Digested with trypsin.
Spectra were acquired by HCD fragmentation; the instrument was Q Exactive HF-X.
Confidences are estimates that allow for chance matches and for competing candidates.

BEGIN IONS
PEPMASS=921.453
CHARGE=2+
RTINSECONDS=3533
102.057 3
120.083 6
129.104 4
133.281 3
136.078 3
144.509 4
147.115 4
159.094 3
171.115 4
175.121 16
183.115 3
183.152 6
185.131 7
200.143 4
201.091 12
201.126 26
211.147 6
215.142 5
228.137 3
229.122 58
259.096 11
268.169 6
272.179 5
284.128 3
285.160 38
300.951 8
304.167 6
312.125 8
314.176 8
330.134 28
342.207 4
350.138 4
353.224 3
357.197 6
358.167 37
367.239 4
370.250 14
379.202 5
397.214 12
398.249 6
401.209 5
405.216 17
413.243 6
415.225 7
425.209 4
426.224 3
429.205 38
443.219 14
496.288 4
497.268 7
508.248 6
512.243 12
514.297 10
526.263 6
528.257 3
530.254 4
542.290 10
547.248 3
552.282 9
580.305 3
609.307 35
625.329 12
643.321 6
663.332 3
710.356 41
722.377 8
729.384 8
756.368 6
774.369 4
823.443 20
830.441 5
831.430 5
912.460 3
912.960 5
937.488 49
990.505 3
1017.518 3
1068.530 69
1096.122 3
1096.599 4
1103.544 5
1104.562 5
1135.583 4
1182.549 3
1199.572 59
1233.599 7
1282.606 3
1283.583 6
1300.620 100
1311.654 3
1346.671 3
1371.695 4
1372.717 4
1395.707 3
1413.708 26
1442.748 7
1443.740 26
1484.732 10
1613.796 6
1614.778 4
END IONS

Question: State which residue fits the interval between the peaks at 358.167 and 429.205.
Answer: Gap: 71.038 | Match: alanine (A) | Residue mass: 71.037

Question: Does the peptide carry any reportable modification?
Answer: Modifications to report: none.

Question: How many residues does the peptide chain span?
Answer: Number of residues: 16.

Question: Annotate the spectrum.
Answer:
102.057 immonium E
120.083 immonium F
175.121 y1
185.131 int(AL)
200.143 int(NL-CO)
201.091 int(EA)
201.126 a2
215.142 int(LT)
228.137 int(NL)
229.122 b2
259.096 int(EE)
304.167 y2
312.125 int(EEA-H2O)
314.176 int(EAL)
330.134 int(EEA)
358.167 b3
401.209 a4
405.216 y3
415.225 int(EALT)
429.205 b4
443.219 int(EEAL)
514.297 a5
542.290 b5
552.282 y4
609.307 y5
625.329 b6-H2O
710.356 y6
756.368 b7-H2O
823.443 y7
937.488 y8
1068.530 y9
1182.549 y10-NH3
1199.572 y10
1233.599 b11
1282.606 y11-H2O
1283.583 y11-NH3
1300.620 y11
1395.707 y12-H2O
1413.708 y12
1484.732 y13
1613.796 y14

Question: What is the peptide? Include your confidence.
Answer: VEEALTMMNLTGFTER (99%)

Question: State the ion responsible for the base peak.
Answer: For m/z 1300.620, the assignment is y11: the last 11 residues (TMMNLTGFTER), charge 1+.

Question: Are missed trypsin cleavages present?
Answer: Zero missed sites.